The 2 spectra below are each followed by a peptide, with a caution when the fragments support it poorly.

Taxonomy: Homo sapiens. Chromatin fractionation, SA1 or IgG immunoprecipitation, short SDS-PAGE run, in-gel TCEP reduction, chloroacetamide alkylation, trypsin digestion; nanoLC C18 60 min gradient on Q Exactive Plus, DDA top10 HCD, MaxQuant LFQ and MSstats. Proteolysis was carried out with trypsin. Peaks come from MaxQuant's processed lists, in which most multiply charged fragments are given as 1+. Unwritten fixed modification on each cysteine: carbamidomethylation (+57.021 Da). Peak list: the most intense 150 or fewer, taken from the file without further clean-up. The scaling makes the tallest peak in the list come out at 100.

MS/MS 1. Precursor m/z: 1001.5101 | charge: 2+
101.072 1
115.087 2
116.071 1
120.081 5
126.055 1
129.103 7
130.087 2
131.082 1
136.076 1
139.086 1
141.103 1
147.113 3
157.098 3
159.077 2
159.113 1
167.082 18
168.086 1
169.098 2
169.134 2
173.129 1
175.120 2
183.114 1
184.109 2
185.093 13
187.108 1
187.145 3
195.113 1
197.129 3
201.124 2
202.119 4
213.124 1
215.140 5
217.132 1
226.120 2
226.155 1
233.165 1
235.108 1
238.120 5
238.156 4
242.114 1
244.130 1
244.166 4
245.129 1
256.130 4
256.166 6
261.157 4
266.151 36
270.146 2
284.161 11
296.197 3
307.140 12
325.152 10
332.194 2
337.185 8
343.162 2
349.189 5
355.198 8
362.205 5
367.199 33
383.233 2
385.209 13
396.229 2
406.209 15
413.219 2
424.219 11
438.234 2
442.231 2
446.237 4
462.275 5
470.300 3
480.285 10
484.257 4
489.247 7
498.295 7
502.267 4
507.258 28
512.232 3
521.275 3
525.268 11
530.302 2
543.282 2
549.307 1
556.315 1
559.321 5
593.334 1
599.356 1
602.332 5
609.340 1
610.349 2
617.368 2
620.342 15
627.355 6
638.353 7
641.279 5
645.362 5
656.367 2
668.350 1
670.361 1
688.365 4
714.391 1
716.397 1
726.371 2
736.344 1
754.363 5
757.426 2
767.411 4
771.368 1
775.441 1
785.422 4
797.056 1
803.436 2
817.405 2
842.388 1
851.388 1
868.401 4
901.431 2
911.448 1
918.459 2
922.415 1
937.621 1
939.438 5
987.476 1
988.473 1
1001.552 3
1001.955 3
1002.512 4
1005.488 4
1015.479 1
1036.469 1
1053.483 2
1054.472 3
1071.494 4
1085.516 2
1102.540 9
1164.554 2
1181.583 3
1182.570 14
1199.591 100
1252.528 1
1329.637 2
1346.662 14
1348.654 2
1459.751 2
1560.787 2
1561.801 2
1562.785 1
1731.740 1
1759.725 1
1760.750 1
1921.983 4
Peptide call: AAP(ox)SVTLFPPSSEELQANK
Conf.: 0.65
Not ruled out: none of these (0.35)
Peak annotations:
imm. Q 101.072
a2 115.087
imm. F 120.081
y1-H2O 129.103
y1-NH3 130.087
y1 147.113
b3-H2O 238.120
y2-NH3 244.130
b3 256.130
y2 261.157
b4-H2O 325.152
y3 332.194
b4 343.162
b5-H2O 424.219
b5 442.231
b6-H2O 525.268
b6 543.282
y5-NH3 556.315
b7-H2O 638.353
b7 656.367
a8 775.441
b8-H2O 785.422
b8 803.436
y8-NH3 901.431
y8 918.459
y9-H2O 987.476
y9-NH3 988.473
y9 1005.488
y10-NH3 1085.516
y10 1102.540
y11-H2O 1181.583
y11-NH3 1182.570
y11 1199.591
y12-NH3 1329.637
y12 1346.662
y13 1459.751
y14 1560.787
y14 iso1 1561.801

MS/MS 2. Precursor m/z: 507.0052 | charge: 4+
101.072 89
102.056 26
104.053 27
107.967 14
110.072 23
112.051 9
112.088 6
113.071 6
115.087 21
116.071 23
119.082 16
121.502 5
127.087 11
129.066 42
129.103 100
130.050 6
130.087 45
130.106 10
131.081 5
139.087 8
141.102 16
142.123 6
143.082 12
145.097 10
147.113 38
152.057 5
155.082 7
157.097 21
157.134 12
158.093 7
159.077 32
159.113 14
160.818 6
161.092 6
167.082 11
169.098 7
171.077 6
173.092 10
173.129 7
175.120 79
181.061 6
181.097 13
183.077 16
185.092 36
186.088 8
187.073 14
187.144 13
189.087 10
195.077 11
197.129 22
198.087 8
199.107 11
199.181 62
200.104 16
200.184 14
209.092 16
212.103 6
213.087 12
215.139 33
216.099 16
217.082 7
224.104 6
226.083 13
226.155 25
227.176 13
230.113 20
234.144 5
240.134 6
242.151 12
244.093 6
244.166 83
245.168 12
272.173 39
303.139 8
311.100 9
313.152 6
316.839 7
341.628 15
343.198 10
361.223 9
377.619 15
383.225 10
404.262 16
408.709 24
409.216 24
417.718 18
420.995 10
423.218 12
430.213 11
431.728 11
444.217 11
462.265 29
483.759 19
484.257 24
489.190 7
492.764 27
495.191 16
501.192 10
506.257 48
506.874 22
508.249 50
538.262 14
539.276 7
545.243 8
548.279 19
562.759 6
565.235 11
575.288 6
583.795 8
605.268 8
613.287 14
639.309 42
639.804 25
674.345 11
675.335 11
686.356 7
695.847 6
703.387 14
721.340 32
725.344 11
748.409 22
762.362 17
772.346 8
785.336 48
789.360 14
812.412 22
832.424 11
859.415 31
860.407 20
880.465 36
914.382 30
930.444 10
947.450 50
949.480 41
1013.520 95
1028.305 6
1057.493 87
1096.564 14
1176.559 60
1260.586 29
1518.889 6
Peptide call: RKPPTANN(deam)SQAPSTNSEPK
Conf.: 0.90
Not ruled out: RKPPTAN(deam)NSQAPSTNSEPK (0.05)
Peak annotations, taking the likeliest candidate:
imm. Q 101.072
imm. E 102.056
imm. R-NH3 112.088
y1-H2O 129.103
y1-NH3 130.087
y1-H2O iso1 130.106
y1 147.113
y2-H2O 226.155
y2 244.166
y2 iso1 245.168
b7 2+ 383.225
y8 2+ 430.213
b8-H2O 2+ 431.728
b9 2+ 484.257
b10-H2O 2+ 539.276
b10 2+ 548.279
b11-NH3 2+ 575.288
b11 2+ 583.795
y6 675.335
b7-NH3 748.409
y7 762.362
y8 859.415
b8 880.465
y9 930.444
b9-H2O 949.480
y12 1260.586